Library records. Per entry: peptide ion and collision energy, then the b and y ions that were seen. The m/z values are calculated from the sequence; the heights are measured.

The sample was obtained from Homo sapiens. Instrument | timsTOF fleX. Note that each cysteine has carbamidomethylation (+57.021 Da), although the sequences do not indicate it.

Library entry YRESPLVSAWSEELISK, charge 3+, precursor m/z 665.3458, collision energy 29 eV
703.341 77 b(12)^2
805.430 43 y(7)
932.484 37 b(8)
991.509 100 y(8)
1003.521 17 b(9)
1062.547 88 y(9)

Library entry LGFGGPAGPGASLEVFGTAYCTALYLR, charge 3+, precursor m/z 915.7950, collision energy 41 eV
811.410 58 b(10)
882.447 57 b(11)
896.466 30 y(7)
969.479 95 b(12)
1045.025 77 y(19)^2
1059.529 100 y(8)
1073.536 47 y(20)^2
1082.563 32 b(13)
1130.566 43 y(9)
1211.605 68 b(14)
1214.602 97 y(24)^2

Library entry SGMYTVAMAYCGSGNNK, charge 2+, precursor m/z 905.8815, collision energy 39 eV
899.368 27 y(8)
912.395 33 b(9)
970.405 100 y(9)
1101.445 87 y(10)
1172.482 27 y(11)

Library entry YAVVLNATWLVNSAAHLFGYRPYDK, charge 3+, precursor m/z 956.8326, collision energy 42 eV
869.439 100 y(15)^2
925.981 71 y(16)^2
1019.021 43 y(17)^2
1045.510 35 y(8)
1069.545 43 y(18)^2
1096.070 25 b(20)^2
1105.063 75 y(19)^2
1131.620 43 b(10)
1158.594 75 y(9)
1162.085 16 y(20)^2
1174.121 58 b(21)^2
1218.627 49 y(21)^2

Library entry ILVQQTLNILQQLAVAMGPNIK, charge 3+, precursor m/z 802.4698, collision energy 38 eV
900.497 40 y(9)
910.536 16 b(8)
912.524 32 y(17)^2
1013.581 32 y(10)
1023.620 100 b(9)
1136.704 59 b(10)
1141.640 71 y(11)

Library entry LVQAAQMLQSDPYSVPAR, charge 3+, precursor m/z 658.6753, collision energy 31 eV
855.476 54 b(8)
904.452 92 y(8)
983.534 15 b(9)
991.484 97 y(9)
1119.543 100 y(10)
1282.646 92 b(12)

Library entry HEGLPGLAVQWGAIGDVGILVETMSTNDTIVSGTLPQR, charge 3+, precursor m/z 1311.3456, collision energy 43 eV
857.484 61 y(8)
860.930 37 y(16)^2
935.994 76 b(19)^2
970.568 39 y(9)
992.536 22 b(20)^2
1002.537 23 b(10)
1042.070 100 b(21)^2
1071.616 46 y(10)
1088.070 31 y(20)^2
1106.592 51 b(22)^2
1157.115 60 b(23)^2
1186.643 45 y(11)

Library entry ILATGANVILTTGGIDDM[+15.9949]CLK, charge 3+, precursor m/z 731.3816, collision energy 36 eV
567.263 100 y(4)
740.430 44 b(8)
910.401 46 y(7)
966.598 48 b(10)
967.422 56 y(8)
1024.444 62 y(9)
1125.491 46 y(10)

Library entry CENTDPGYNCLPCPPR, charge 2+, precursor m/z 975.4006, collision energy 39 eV
899.423 29 y(7)
937.336 43 b(8)
1013.466 91 y(8)
1176.529 84 y(9)
1233.550 100 y(10)